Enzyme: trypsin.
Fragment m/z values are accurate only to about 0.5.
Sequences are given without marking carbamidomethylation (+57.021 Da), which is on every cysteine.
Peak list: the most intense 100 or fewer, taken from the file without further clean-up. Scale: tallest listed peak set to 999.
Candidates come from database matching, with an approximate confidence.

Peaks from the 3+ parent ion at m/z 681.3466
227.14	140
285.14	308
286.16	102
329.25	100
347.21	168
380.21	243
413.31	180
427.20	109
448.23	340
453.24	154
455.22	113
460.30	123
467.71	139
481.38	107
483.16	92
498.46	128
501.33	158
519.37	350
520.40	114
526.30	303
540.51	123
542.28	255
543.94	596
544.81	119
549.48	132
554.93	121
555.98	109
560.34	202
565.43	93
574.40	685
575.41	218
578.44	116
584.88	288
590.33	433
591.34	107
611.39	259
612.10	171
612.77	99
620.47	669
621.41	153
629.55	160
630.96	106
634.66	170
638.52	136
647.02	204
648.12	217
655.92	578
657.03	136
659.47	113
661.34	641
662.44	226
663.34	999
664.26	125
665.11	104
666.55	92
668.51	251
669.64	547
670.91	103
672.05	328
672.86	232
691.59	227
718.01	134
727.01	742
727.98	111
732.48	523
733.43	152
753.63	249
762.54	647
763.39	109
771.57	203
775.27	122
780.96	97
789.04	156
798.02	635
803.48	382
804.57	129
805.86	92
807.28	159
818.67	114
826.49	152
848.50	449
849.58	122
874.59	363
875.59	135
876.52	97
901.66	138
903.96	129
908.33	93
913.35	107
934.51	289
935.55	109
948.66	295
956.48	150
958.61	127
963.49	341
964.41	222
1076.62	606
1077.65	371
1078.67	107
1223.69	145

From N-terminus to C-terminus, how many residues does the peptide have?
Its length is 23 residues.

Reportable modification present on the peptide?
No, none to report.

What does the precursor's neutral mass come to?
2041.018 Da, which is the difference m/z − 1.00728 multiplied by 3.

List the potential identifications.
SAAAEAKPEANGAAAAAAATEAK
Est. probability: 90%
Runners-up: -

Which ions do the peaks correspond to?
329.25 is y3-H2O | 347.21 is y3 | 448.23 is y4 | 501.33 is b6 | 519.37 is y5 | 520.40 is y5 13C | 549.48 is b12^2 | 584.88 is b13^2 | 590.33 is y6 | 591.34 is y6 13C | 611.39 is b7-H2O or b14-H2O^2 | 620.47 is b14^2 | 655.92 is b15^2 | 661.34 is y7 | 662.44 is y7 13C | 691.59 is b16^2 | 727.01 is b17^2 | 732.48 is y8 | 733.43 is y8 13C | 762.54 is b18^2 | 771.57 is y17^2 | 798.02 is b19^2 | 803.48 is y9 | 804.57 is y9 13C | 848.50 is b20^2 | 874.59 is y10 | 875.59 is y10 13C | 948.66 is b22^2

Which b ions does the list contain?
b6, b12, b13, b14, b15, b16, b17, b18, b19, b20 and b22.

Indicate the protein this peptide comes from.
RCC1-like domain-containing protein (CHLRE_12g498450v5, A8JGJ7), residues 555 to 577.

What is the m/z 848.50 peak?
That's b20^2 at m/z 848.50, in other words the first 20 residues (SAAAEAKPEANGAAAAAAAT), charge 2+.